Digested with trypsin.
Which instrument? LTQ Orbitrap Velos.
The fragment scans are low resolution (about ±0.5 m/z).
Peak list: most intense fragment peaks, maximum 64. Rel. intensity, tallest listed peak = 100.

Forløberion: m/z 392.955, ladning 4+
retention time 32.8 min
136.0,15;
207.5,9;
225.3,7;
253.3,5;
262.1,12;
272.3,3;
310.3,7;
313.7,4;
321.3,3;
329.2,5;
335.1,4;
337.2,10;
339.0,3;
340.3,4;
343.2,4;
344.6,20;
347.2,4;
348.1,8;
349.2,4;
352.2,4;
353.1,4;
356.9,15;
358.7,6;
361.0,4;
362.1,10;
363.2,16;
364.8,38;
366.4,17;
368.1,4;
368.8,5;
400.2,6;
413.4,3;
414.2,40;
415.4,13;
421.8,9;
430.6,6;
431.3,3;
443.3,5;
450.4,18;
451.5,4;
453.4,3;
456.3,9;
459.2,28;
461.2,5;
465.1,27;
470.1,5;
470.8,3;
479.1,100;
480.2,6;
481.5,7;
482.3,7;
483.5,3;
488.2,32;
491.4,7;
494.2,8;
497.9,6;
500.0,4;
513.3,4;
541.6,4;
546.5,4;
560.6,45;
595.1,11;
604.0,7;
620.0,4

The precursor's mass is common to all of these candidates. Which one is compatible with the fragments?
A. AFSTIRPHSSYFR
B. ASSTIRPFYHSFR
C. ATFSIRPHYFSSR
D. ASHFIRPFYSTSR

Answer: D

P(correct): 98%
Ions assigned:
immonium Y	136.0
y2	262.1
b6++	356.9
y3	363.2
b4	443.3
y4	450.4
y4 isotope	451.5
b8++	479.1
b9++	560.6